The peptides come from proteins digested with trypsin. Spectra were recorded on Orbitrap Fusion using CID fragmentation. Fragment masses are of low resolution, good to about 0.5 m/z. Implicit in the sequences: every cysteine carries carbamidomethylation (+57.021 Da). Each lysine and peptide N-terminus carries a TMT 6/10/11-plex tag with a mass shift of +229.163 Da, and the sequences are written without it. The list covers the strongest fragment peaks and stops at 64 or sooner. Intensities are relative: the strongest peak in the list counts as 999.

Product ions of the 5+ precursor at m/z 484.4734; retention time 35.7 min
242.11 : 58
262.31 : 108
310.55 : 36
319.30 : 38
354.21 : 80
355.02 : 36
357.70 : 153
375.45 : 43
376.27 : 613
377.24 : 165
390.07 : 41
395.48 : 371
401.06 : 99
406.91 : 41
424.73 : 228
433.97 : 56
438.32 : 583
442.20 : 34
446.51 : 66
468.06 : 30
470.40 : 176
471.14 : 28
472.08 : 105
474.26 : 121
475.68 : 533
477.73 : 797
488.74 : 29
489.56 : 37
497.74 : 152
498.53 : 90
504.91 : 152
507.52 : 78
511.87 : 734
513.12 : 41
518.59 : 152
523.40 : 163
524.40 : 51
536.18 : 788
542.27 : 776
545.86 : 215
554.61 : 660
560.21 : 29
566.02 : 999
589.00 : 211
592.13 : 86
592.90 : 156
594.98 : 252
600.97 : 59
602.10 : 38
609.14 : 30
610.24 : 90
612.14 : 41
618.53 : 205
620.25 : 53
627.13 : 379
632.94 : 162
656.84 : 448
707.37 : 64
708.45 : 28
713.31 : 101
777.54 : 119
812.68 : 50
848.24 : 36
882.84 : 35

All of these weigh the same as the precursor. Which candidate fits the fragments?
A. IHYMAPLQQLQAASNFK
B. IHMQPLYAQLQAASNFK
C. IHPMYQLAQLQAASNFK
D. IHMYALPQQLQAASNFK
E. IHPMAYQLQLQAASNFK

Answer: E
In terms of matched b and y ions, the counts are 14 for A, 14 for B, 15 for C, 13 for D and 18 for E.

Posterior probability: 99%
Fragment ions:
376.27: y1
523.40: y2
262.31: y2^2+
497.74: y7^2+
554.61: y8^2+
618.53: y9^2+
472.08: b6^2+
536.18: b7^2+
592.13: b8^2+
656.84: b9^2+
713.31: b10^2+
812.68: b12^2+
707.37: y4-17
377.24: y1 isotope
524.40: y2 isotope